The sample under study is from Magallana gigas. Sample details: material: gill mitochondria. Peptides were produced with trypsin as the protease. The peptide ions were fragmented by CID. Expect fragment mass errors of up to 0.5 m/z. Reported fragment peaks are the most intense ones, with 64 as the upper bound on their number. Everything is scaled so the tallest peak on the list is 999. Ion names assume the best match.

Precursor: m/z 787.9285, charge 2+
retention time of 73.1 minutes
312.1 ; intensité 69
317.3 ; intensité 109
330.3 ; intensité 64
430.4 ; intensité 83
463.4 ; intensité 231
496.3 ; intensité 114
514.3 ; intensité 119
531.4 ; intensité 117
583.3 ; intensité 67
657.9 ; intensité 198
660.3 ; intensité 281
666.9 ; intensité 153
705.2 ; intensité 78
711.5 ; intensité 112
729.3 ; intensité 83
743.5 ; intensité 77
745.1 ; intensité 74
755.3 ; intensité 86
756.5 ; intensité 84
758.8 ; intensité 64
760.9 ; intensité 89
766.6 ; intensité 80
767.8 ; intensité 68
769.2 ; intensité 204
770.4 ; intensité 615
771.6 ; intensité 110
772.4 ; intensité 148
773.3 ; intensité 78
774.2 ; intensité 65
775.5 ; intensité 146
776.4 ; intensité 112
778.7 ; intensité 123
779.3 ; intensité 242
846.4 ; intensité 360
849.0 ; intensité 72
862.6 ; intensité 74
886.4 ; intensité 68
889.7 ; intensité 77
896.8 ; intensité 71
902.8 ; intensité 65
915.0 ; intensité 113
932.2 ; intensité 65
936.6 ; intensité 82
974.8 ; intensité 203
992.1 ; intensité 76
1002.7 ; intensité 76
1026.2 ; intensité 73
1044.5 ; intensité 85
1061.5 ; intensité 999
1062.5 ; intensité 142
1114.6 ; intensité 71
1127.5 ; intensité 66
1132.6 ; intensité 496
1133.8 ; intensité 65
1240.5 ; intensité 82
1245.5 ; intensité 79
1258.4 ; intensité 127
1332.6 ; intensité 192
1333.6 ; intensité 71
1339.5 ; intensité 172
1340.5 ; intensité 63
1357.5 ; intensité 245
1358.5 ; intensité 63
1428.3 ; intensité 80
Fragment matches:
312.1 → b3-H2O
317.3 → y3
330.3 → b3
430.4 → y4
496.3 → b5-H2O
514.3 → b5
531.4 → y5
583.3 → b6-H2O
657.9 → y12-H2O 2+
660.3 → y6
666.9 → y12 2+
729.3 → b7
778.7 → prec-H2O 2+
846.4 → y7
1044.5 → b9
1061.5 → y9
1062.5 → y9 13C
1114.6 → y10-H2O
1127.5 → b10-H2O
1132.6 → y10
1240.5 → b11-H2O
1245.5 → y11
1258.4 → b11
1332.6 → y12
1333.6 → y12 13C
1339.5 → b12-H2O
1340.5 → b12-H2O 13C
1357.5 → b12
1358.5 → b12 13C
Possible sequences:
1. LESLASQWETLVAK	almost certain, 99%
Modifications: none; Molecular formula: C71H115N17O23; Bond coverage: 10 of 13; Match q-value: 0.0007; Order not shown by the fragments: L1-E2, S6-Q7, A13-K14